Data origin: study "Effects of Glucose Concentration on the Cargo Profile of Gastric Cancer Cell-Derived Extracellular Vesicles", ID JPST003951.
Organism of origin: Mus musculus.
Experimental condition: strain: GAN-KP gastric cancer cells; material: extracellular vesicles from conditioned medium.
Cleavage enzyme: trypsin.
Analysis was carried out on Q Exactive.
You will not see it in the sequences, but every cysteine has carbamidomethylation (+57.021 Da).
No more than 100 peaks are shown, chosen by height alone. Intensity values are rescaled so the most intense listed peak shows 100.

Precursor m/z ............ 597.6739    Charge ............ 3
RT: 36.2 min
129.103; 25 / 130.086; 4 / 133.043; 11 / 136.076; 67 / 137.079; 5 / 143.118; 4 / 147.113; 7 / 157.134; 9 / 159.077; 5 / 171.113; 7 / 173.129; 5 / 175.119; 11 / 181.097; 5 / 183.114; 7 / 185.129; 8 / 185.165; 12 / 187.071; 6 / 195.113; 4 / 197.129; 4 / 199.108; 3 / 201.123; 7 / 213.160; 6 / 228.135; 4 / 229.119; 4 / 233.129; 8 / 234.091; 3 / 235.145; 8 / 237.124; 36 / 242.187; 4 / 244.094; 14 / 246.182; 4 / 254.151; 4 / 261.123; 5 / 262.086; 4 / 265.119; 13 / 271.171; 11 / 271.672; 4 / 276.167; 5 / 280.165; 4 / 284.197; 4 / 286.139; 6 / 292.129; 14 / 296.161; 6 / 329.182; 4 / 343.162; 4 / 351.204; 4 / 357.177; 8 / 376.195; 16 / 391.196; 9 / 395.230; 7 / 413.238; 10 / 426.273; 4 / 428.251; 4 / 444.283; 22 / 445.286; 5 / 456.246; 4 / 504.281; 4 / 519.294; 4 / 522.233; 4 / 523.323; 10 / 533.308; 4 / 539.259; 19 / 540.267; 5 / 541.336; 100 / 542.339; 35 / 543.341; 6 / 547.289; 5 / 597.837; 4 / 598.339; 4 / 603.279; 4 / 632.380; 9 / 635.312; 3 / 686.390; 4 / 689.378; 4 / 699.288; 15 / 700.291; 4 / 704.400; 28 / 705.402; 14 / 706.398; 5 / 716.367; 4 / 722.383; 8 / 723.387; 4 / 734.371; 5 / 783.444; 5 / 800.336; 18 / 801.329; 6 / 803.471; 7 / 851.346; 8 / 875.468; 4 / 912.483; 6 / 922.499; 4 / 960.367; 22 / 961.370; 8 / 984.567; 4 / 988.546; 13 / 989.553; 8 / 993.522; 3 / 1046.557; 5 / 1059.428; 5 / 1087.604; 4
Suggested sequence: LKYQVIGGEVYPPTVK
Confidence: very strong, 99%
Mods: none | Formula: C85H135N19O23 | Precursor error: +1.1 ppm | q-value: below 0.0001 | Taxon: Mus musculus | Precursor neutral mass: 1790.000 Da
Fragment annotation:
- 129.10: y1-H2O
- 130.09: y1-NH3
- 136.08: imm. Y
- 137.08: imm. Y isotope
- 147.11: y1
- 228.14: internal IGG
- 242.19: b2
- 244.09: internal GGE
- 246.18: y2
- 271.17: y5++
- 271.67: y5++ isotope
- 286.14: internal GEV
- 296.16: internal PPT
- 343.16: internal GGEV
- 357.18: internal IGGE
- 391.20: internal YQV
- 395.23: internal PPTV
- 426.27: y4-H2O
- 444.28: y4
- 445.29: y4 isotope
- 504.28: internal YQVI
- 519.29: internal KYQV
- 523.32: y5-H2O
- 533.31: b4
- 541.34: y5
- 542.34: y5 isotope
- 543.34: y5 2nd isotope
- 632.38: b5
- 686.39: y6-H2O
- 704.40: y6
- 705.40: y6 isotope
- 803.47: y7
- 988.55: b9
- 989.55: b9 isotope
- 1046.56: y10